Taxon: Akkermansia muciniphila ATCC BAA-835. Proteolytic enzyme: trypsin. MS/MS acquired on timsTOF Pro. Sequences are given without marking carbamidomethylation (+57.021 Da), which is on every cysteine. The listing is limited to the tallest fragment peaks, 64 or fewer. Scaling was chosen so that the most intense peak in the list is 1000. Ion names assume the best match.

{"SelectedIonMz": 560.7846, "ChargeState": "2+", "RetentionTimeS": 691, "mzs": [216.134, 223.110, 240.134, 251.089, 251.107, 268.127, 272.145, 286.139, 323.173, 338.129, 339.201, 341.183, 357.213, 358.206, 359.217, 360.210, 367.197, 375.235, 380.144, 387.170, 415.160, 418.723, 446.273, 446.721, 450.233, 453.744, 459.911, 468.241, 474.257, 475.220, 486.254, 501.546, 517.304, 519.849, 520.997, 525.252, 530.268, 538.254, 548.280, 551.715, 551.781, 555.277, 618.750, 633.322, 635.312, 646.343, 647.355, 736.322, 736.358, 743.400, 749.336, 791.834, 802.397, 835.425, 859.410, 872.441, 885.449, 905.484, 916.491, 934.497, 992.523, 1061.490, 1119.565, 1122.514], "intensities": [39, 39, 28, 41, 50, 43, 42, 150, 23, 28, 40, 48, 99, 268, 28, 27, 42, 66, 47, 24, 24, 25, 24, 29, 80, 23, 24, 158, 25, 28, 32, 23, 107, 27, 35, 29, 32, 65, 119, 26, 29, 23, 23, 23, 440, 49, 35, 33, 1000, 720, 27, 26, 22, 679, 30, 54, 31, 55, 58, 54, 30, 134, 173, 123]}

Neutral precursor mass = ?
From (m/z − 1.00728) × 2 we get 1119.555 Da.

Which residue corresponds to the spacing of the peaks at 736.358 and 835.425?
The difference is 99.067, which corresponds to valine (V), residue mass 99.068.

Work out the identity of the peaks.
y3 +PNK	358.206
y4 +W[+3.9949]	548.280
y5 +S	635.312
y6 +T	736.358
y7 +V	835.425
y8 +V	934.497
b3 +EGV	286.139
b5 +VT	486.254
y3-NH3	341.183
y4-H2O	530.268
y8-H2O	916.491
b3-H2O	268.127
b4-H2O	367.197
b5-H2O	468.241
b6-H2O	555.277
precursor-H2O++	551.781
int(GVVT)	357.213

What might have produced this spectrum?
1. EGVVTSW[+3.9949]PNK (90%)